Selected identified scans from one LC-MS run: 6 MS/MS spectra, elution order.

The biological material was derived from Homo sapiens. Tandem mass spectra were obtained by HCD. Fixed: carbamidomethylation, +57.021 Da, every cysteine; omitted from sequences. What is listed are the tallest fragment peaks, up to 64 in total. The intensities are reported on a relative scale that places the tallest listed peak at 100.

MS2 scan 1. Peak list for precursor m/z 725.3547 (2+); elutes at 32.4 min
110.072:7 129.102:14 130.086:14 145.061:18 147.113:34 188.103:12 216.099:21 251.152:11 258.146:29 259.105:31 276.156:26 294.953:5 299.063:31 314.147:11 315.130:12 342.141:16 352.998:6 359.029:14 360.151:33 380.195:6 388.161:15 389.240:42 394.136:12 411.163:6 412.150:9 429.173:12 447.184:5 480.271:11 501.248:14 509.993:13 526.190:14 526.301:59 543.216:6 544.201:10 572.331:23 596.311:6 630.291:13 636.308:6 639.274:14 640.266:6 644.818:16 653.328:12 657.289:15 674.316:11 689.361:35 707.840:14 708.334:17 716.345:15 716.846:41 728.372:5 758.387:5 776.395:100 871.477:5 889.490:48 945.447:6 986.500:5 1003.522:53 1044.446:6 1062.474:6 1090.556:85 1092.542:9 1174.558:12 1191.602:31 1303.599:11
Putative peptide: SGNTSNLSYHLEK
Match probability: 99%
Molecular formula: C61H96N18O23
Theoretical neutral mass: 1448.6896 Da
Precursor mass error: +3.6 ppm
Protein match: E3 SUMO-protein ligase ZBED1 (ZBED1, O96006)
Species: Homo sapiens
Interpreted peaks: 147.11 -> y1; 276.16 -> y2; 389.24 -> y3; 526.30 -> y4; 689.36 -> y5; 776.40 -> y6; 889.49 -> y7; 1003.52 -> y8; 1090.56 -> y9; 1191.60 -> y10; 596.31 -> y10++; 653.33 -> y11++; 145.06 -> b2; 259.11 -> b3; 360.15 -> b4; 447.18 -> b5; 674.32 -> b7; 1174.56 -> b11; 1303.60 -> b12; 129.10 -> y1-H2O; 130.09 -> y1-NH3; 258.15 -> y2-H2O; 758.39 -> y6-H2O; 871.48 -> y7-H2O; 986.50 -> y8-NH3; 644.82 -> y11-NH3++; 342.14 -> b4-H2O; 429.17 -> b5-H2O; 543.22 -> b6-H2O; 544.20 -> b6-NH3; 657.29 -> b7-NH3; 1044.45 -> b10-NH3; 716.35 -> parent-H2O++; 716.85 -> parent-NH3++; 188.10 -> internal-NT-CO; 216.10 -> internal-NT; 251.15 -> internal-HL; 380.20 -> internal-HLE; 388.16 -> internal-SYH; 501.25 -> internal-LSYH; 110.07 -> imm H

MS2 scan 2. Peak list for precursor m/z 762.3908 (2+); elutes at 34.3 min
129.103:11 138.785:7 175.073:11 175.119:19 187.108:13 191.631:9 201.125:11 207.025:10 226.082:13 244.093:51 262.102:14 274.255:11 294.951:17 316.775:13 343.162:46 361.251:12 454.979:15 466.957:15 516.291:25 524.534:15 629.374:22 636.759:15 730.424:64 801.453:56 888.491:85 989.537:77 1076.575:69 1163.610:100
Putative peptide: SSSVSSTSATINGGLR
Match probability: 99%
Molecular formula: C60H106N20O26
Theoretical neutral mass: 1522.7587 Da
Precursor mass error: +5.5 ppm
Protein match: Villin-like protein (VILL, O15195)
Species: Homo sapiens
Interpreted peaks: 175.12 -> y1; 516.29 -> y5; 629.37 -> y6; 730.42 -> y7; 801.45 -> y8; 888.49 -> y9; 989.54 -> y10; 1076.58 -> y11; 1163.61 -> y12; 175.07 -> b2; 262.10 -> b3; 244.09 -> b3-H2O; 343.16 -> b4-H2O; 187.11 -> internal-SV

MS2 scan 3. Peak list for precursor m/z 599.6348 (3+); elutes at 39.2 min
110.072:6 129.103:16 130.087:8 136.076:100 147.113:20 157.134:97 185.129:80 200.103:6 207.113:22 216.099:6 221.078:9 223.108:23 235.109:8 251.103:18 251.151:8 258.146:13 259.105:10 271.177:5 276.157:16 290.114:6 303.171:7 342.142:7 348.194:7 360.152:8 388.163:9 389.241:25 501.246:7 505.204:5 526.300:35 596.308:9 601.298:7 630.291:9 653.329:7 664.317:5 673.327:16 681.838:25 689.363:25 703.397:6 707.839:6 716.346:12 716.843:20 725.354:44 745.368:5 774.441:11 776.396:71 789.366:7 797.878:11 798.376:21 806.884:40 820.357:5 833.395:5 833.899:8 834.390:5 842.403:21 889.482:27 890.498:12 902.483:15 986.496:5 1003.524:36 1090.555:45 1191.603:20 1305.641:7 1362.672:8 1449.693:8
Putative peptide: IAYSGNTSNLSYHLEK
Match probability: 99%
Molecular formula: C79H121N21O27
Theoretical neutral mass: 1795.8741 Da
Precursor mass error: +4.7 ppm
Protein match: E3 SUMO-protein ligase ZBED1 (ZBED1, O96006)
Species: Homo sapiens
Interpreted peaks: 147.11 -> y1; 276.16 -> y2; 389.24 -> y3; 526.30 -> y4; 689.36 -> y5; 776.40 -> y6; 889.48 -> y7; 1003.52 -> y8; 1090.56 -> y9; 1191.60 -> y10; 596.31 -> y10++; 1305.64 -> y11; 653.33 -> y11++; 1362.67 -> y12; 681.84 -> y12++; 1449.69 -> y13; 725.35 -> y13++; 806.88 -> y14++; 842.40 -> y15++; 185.13 -> b2; 348.19 -> b3; 129.10 -> y1-H2O; 130.09 -> y1-NH3; 258.15 -> y2-H2O; 986.50 -> y8-NH3; 673.33 -> y12-NH3++; 716.35 -> y13-H2O++; 716.84 -> y13-NH3++; 797.88 -> y14-H2O++; 798.38 -> y14-NH3++; 833.40 -> y15-H2O++; 833.90 -> y15-NH3++; 157.13 -> a2; 207.11 -> internal-AY-CO; 216.10 -> internal-NT; 223.11 -> internal-YS-CO; 235.11 -> internal-AY; 251.10 -> internal-YS; 251.15 -> internal-HL; 259.11 -> internal-SGN; 360.15 -> internal-SGNT; 388.16 -> internal-SYH; 501.25 -> internal-LSYH; 110.07 -> imm H; 136.08 -> imm Y

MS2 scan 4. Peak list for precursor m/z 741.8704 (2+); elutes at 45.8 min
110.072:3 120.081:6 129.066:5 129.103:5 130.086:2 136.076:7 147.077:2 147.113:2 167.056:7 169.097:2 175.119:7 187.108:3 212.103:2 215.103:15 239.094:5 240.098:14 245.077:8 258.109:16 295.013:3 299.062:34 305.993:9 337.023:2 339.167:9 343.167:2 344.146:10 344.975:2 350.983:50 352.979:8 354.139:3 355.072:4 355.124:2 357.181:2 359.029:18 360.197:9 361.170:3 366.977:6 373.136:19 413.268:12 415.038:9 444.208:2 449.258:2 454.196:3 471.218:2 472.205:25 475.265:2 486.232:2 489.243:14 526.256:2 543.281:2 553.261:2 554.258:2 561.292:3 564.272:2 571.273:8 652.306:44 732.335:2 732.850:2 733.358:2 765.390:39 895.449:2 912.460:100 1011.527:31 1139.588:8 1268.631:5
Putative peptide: VDEQVFLYENAR
Match probability: 99%
Molecular formula: C66H99N17O22
Theoretical neutral mass: 1481.7151 Da
Precursor mass error: +7.5 ppm
Protein match: E3 SUMO-protein ligase ZBED1 (ZBED1, O96006)
Species: Homo sapiens
Interpreted peaks: 175.12 -> y1; 360.20 -> y3; 489.24 -> y4; 652.31 -> y5; 765.39 -> y6; 912.46 -> y7; 1011.53 -> y8; 1139.59 -> y9; 1268.63 -> y10; 215.10 -> b2; 344.15 -> b3; 472.21 -> b4; 571.27 -> b5; 561.29 -> y9-H2O++; 454.20 -> b4-H2O; 553.26 -> b5-H2O; 187.11 -> a2; 444.21 -> a4; 543.28 -> a5; 733.36 -> parent-NH3++; 240.10 -> internal-EQ-H2O; 245.08 -> internal-DE; 258.11 -> internal-EQ; 355.12 -> internal-DEQ-H2O; 373.14 -> internal-DEQ; 120.08 -> imm F; 136.08 -> imm Y

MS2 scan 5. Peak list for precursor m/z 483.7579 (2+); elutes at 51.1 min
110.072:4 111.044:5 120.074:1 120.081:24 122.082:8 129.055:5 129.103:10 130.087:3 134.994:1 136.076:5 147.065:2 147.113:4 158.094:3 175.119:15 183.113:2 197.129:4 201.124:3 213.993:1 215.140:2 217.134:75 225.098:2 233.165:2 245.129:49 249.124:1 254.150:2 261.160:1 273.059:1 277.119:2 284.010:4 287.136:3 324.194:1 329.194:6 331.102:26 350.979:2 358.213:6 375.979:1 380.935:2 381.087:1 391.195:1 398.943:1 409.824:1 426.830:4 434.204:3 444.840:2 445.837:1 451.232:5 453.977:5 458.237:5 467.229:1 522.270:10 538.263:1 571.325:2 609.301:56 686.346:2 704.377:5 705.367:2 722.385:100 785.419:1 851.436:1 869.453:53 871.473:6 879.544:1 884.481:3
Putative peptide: PFLSAFER
Match probability: 99%
Molecular formula: C46H67N11O12
Theoretical neutral mass: 965.4971 Da
Precursor mass error: +4.3 ppm
Protein match: E3 SUMO-protein ligase ZBED1 (ZBED1, O96006)
Species: Homo sapiens
Interpreted peaks: 175.12 -> y1; 451.23 -> y3; 522.27 -> y4; 609.30 -> y5; 722.39 -> y6; 869.45 -> y7; 245.13 -> b2; 358.21 -> b3; 158.09 -> y1-NH3; 287.14 -> y2-NH3; 434.20 -> y3-NH3; 704.38 -> y6-H2O; 851.44 -> y7-H2O; 217.13 -> a2; 183.11 -> internal-LS-H2O; 201.12 -> internal-LS; 233.17 -> internal-FL-CO; 249.12 -> internal-FE-CO; 261.16 -> internal-FL; 277.12 -> internal-FE; 120.08 -> imm F

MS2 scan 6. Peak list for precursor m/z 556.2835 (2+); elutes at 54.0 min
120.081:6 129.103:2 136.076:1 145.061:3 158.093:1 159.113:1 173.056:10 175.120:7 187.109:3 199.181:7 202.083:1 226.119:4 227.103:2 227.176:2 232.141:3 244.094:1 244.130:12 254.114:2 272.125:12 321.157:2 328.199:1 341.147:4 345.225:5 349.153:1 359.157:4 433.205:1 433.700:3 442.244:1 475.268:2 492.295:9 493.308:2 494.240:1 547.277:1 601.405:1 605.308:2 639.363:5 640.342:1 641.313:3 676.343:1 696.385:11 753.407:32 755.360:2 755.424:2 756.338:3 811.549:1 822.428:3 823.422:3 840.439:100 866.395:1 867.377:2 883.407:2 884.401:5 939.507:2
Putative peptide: DGVSGGFFGIR
Match probability: 99%
Molecular formula: C50H74N14O15
Theoretical neutral mass: 1110.5458 Da
Precursor mass error: +6.0 ppm
Protein match: E3 SUMO-protein ligase ZBED1 (ZBED1, O96006)
Species: Homo sapiens
Interpreted peaks: 175.12 -> y1; 345.23 -> y3; 492.30 -> y4; 639.36 -> y5; 696.39 -> y6; 753.41 -> y7; 840.44 -> y8; 939.51 -> y9; 173.06 -> b2; 272.13 -> b3; 359.16 -> b4; 158.09 -> y1-NH3; 328.20 -> y3-NH3; 475.27 -> y4-NH3; 822.43 -> y8-H2O; 254.11 -> b3-H2O; 341.15 -> b4-H2O; 145.06 -> a2; 244.13 -> a3; 547.28 -> parent-H2O++; 159.11 -> internal-VS-CO; 187.11 -> internal-VS; 202.08 -> internal-SGG; 349.15 -> internal-SGGF; 120.08 -> imm F